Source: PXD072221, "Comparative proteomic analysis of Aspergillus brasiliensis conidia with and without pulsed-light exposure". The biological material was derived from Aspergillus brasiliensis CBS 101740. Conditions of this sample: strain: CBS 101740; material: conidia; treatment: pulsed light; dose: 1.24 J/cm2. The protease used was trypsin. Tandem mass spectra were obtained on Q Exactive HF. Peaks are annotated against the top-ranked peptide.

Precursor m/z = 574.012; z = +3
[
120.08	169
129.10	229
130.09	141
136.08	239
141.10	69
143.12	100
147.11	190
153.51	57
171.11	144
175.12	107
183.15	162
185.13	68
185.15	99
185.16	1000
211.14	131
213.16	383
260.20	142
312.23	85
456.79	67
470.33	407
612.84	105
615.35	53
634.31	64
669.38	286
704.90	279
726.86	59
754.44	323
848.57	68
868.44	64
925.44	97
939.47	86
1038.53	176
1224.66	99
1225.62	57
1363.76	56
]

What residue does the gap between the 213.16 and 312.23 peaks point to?
Delta = 99.07; match: valine (V) (residue mass 99.07).

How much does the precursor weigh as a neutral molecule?
First m/z − 1.00728, then × 3: 1719.014 Da.

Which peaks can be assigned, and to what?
{"147.11": "y1", "260.20": "y2", "470.33": "y4", "848.57": "y7", "612.84": "y10++", "669.38": "y11++", "704.90": "y12++", "754.44": "y13++", "213.16": "b2", "312.23": "b3", "129.10": "y1-H2O", "130.09": "y1-NH3", "185.16": "a2", "143.12": "internal VA-CO", "171.11": "internal VA", "183.15": "internal IP-CO", "185.13": "internal AL", "211.14": "internal IP"}

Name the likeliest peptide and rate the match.
LVVALC[Carbamidomethyl]SEHKIPLIK
ID confidence: confident